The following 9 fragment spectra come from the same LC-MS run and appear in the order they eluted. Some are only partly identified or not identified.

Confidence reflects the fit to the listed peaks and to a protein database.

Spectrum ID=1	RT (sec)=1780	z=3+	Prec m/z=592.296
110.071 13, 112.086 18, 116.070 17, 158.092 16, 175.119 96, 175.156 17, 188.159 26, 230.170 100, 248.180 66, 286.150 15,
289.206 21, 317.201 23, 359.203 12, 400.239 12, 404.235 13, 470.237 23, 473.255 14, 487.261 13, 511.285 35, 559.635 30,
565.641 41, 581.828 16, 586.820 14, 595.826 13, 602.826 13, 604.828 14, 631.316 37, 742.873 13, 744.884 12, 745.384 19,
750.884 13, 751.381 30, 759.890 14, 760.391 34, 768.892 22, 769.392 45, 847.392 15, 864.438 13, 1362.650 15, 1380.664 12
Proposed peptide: (tmt)-SSS(ph)K(tmt)SEGSPSQR
Estimated probability: 95%
Fragment annotation: 112.086 = immonium R-17, 158.092 = y1-17, 175.119 = y1, 230.170 = intact tag, 286.150 = y2-17, 289.206 = a1, 317.201 = b1, 404.235 = b2, 470.237 = y4-17, 473.255 = b3-98, 487.261 = y4, 559.635 = parent-98^3, 595.826 = b8-98^2, 602.826 = y9^2, 631.316 = y6, 847.392 = y8

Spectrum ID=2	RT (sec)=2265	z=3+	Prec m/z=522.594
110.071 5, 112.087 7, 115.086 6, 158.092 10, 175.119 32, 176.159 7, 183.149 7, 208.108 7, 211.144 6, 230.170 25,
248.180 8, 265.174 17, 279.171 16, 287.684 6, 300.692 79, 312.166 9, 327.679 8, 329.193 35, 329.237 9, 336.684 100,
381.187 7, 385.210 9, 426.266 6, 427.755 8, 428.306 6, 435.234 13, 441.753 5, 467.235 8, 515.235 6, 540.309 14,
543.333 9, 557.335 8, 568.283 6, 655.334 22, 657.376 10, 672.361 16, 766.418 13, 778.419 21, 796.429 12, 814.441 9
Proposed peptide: (tmt)-RGNDPLTSS(ph)PGR
Estimated probability: 65%
Lower-ranked matches: (tmt)-RGNDPLTS(ph)SPGR (prob. 15%); (tmt)-RGNDPLT(ph)SSPGR (prob. 15%)
Fragment annotation for the first candidate: 112.087 = immonium R-17, 158.092 = y1-17, 175.119 = y1, 183.149 = int. PL-28, 211.144 = int. PL, 230.170 = intact tag, 279.171 = b3^2, 312.166 = y3-17, 327.679 = b4-18^2, 329.193 = y3, 336.684 = b4^2, 385.210 = b5^2, 426.266 = b2-17, 441.753 = b6^2, 540.309 = b3-17, 557.335 = b3, 655.334 = b4-17, 672.361 = b4, 796.429 = y8-98

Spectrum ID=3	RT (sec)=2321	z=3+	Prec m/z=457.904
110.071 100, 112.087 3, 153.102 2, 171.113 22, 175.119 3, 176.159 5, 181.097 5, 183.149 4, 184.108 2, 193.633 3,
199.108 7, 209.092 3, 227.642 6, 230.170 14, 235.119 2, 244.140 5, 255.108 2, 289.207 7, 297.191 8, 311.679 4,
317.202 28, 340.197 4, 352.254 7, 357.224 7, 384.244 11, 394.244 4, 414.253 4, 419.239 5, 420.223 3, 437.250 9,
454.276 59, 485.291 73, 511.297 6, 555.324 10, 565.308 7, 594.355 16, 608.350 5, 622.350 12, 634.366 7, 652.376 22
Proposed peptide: (tmt)-SPAHPTPLS(ph)R
Estimated probability: 99%
Fragment annotation: 110.071 = immonium H, 112.087 = immonium R-17, 171.113 = int. PT-28, 175.119 = y1, 181.097 = int. PT-18, 199.108 = int. PT, 227.642 = y4-98^2, 230.170 = intact tag, 235.119 = int. HP, 244.140 = y2-98, 289.207 = a1, 311.679 = b4^2, 317.202 = b1, 357.224 = y3-98, 414.253 = b2, 454.276 = y4-98, 485.291 = b3, 555.324 = y5-98, 594.355 = a4, 622.350 = b4, 652.376 = y6-98

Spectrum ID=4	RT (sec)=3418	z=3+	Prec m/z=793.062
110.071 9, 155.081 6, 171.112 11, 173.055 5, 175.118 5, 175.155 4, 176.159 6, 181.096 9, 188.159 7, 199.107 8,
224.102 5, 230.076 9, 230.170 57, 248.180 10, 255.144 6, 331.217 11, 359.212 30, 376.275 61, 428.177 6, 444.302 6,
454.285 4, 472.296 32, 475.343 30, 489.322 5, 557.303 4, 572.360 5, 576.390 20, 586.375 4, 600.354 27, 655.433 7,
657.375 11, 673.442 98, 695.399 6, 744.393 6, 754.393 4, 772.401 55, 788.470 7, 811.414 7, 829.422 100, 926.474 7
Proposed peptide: (tmt)-ELQGDGPPSS(ph)PTNDPTVK(tmt)
Estimated probability: 75%
Lower-ranked matches: (tmt)-ELQGDGPPS(ph)SPTNDPTVK(tmt) (prob. 15%); (tmt)-ELQGDGPPSSPT(ph)NDPTVK(tmt) (prob. 10%)
Fragment annotation for the first candidate: 155.081 = int. GP, 171.112 = int. PT-28, 173.055 = int. GD, 181.096 = int. PT-18, 199.107 = int. PT, 230.076 = int. ND, 230.170 = intact tag, 331.217 = a1, 359.212 = b1, 376.275 = y1, 428.177 = int. PTND, 444.302 = a2, 454.285 = b2-18, 472.296 = b2, 475.343 = y2, 572.360 = a3, 576.390 = y3, 600.354 = b3, 655.433 = y4-18, 657.375 = b4, 673.442 = y4, 754.393 = b5-18, 772.401 = b5, 788.470 = y5, 811.414 = b6-18, 829.422 = b6, 926.474 = b7

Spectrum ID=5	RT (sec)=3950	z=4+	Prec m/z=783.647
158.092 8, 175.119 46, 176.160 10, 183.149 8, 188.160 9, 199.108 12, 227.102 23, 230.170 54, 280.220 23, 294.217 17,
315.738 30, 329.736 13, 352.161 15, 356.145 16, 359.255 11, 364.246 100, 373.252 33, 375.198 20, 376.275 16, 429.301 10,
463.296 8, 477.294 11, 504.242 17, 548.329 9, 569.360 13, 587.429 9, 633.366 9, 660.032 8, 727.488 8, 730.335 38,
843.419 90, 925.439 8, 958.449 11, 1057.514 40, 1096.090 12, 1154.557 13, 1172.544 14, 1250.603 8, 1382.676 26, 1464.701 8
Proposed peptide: (tmt)-K(tmt)AS(ph)PEAASTPRDPIDVDLPEEAER
Estimated probability: 99%
Fragment annotation: 158.092 = y1-17, 175.119 = y1, 199.108 = int. TP, 227.102 = int. PE, 230.170 = intact tag, 294.217 = b1^2, 329.736 = b2^2, 356.145 = int. PEE, 364.246 = b3-98^2, 375.198 = y3, 477.294 = b5-98^2, 504.242 = y4, 548.329 = b7-98^2, 587.429 = b1, 727.488 = b3-98, 730.335 = y6, 843.419 = y7, 958.449 = y8, 1057.514 = y9, 1096.090 = b17-98^2, 1172.544 = y10, 1382.676 = y12

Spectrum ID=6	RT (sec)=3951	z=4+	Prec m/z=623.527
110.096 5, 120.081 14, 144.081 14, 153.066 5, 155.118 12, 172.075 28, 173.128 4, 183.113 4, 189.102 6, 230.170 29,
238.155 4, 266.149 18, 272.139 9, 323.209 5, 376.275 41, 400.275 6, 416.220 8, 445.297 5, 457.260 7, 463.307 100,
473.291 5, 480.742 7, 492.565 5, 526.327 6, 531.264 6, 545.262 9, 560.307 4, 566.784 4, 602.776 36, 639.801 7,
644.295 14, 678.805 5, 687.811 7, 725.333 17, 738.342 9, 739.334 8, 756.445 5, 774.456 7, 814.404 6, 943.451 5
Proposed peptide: (tmt)-GLC(cam)RDEEDT(ph)SFES(ph)LSK(tmt)
Estimated probability: 85%
Lower-ranked matches: (tmt)-GLC(cam)RDEEDTS(ph)FES(ph)LSK(tmt) (prob. 10%)
Fragment annotation for the first candidate: 120.081 = immonium F, 230.170 = intact tag, 323.209 = y4-98^2, 376.275 = y1, 400.275 = b2, 416.220 = b5^2, 445.297 = y2-18, 463.307 = y2, 480.742 = b6^2, 545.262 = b7^2, 560.307 = b3, 602.776 = b8^2, 644.295 = b9-98^2, 687.811 = b10-98^2, 774.456 = y5-98, 814.404 = b5-17, 943.451 = b6-17

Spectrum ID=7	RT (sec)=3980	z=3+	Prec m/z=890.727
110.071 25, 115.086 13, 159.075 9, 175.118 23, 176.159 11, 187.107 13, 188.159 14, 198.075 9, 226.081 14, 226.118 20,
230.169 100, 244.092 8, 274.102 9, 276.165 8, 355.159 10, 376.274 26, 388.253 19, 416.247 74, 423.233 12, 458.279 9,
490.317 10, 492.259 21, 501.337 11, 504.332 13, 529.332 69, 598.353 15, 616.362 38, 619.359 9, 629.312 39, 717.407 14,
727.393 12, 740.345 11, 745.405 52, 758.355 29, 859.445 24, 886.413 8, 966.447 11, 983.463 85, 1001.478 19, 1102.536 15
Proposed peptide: (tmt)-WISENQDSADVDPQEHS(ph)FTR
Estimated probability: 98%
Fragment annotation: 110.071 = immonium H, 159.075 = int. SA, 175.118 = y1, 226.081 = int. EN-18, 226.118 = int. PQ, 230.169 = intact tag, 244.092 = int. EN, 274.102 = int. DSA, 276.165 = y2, 355.159 = int. PQE, 388.253 = a1, 416.247 = b1, 423.233 = y3, 492.259 = y4-98, 501.337 = a2, 529.332 = b2, 598.353 = b3-18, 616.362 = b3, 629.312 = y5-98, 717.407 = a4, 727.393 = b4-18, 745.405 = b4, 758.355 = y6-98, 859.445 = b5, 886.413 = y7-98, 983.463 = y8-98, 1102.536 = b7

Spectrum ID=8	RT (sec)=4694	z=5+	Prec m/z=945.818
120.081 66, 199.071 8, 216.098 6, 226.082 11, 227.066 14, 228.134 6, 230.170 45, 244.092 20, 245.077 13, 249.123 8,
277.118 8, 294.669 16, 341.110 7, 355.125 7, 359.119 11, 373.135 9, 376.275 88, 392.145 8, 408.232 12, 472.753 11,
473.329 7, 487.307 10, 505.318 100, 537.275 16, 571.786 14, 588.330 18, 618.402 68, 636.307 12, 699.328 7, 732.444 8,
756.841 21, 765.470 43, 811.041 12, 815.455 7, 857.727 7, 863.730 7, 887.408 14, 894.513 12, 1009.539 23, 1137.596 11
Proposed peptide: (tmt)-RSDVQEES(ph)EGSDTDDNK(tmt)DS(ph)AAFEDNEVQDEFLEK(tmt)
Estimated probability: 35%
Lower-ranked matches: (tmt)-RSDVQEES(ph)EGS(ph)DTDDNK(tmt)DSAAFEDNEVQDEFLEK(tmt) (prob. 30%); (tmt)-RSDVQEES(ph)EGSDT(ph)DDNK(tmt)DSAAFEDNEVQDEFLEK(tmt) (prob. 25%)
Fragment annotation for the first candidate: 120.081 = immonium F, 216.098 = int. NE-28, 226.082 = int. NE-18, 227.066 = int. ED-18, 228.134 = int. VQ, 230.170 = intact tag, 244.092 = int. NE, 245.077 = int. ED, 249.123 = int. FE-28, 277.118 = int. FE, 294.669 = b3^2, 341.110 = int. EDN-18, 355.125 = int. QDE-18, 359.119 = int. EDN, 373.135 = int. QDE, 376.275 = y1, 392.145 = int. FED, 408.232 = b5^2, 472.753 = b6^2, 487.307 = y2-18, 505.318 = y2, 537.275 = b7^2, 571.786 = b8-98^2, 588.330 = b3, 618.402 = y3, 636.307 = b9-98^2, 765.470 = y4, 815.455 = b5, 894.513 = y5, 1009.539 = y6, 1137.596 = y7

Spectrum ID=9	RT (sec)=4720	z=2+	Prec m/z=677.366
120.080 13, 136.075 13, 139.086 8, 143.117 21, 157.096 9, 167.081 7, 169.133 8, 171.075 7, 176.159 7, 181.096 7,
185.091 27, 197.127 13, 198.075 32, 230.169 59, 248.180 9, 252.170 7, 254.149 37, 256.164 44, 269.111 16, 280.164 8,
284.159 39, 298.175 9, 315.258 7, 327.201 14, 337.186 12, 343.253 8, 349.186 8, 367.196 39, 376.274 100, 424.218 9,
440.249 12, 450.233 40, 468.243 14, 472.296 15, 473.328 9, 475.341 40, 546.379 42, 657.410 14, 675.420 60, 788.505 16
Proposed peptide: (ac)-AGIT(ph)TIEAVK(tmt)
Estimated probability: 80%
Lower-ranked matches: (ac)-AGITT(ph)IEAVK(tmt) (prob. 20%)
Fragment annotation for the first candidate: 171.075 = b2, 230.169 = intact tag, 256.164 = a3, 284.159 = b3, 367.196 = b4-98, 376.274 = y1, 468.243 = b5-98, 475.341 = y2, 546.379 = y3, 657.410 = y4-18, 675.420 = y4, 788.505 = y5

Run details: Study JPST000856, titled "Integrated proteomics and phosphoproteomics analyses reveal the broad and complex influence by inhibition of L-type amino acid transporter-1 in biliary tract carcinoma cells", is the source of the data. Species of origin: Homo sapiens. Experimental condition: strain: KKU-100; material: biliary tract cancer cells; extract: IMAC phosphopeptide enrichment. Proteolysis: trypsin. Note that the instrument was Q Exactive.